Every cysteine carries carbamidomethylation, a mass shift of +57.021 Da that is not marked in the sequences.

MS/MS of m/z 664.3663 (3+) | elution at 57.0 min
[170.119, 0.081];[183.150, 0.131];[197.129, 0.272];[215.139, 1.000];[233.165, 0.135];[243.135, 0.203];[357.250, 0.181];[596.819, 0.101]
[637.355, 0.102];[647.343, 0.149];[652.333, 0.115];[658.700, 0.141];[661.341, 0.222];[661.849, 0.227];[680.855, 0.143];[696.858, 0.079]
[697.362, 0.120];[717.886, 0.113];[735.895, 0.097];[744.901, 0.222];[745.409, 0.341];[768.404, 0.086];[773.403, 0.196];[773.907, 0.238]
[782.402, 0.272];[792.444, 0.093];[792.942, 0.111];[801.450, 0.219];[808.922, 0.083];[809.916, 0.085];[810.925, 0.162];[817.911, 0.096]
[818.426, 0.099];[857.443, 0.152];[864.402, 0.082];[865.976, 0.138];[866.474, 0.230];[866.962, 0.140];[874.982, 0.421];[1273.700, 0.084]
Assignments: no assignments
Best hit: not identified

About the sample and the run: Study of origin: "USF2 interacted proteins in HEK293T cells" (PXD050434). The sample was prepared from Homo sapiens. For digestion, trypsin was used. The measurements used Orbitrap Exploris 240 as the mass spectrometer and HCD for fragmentation.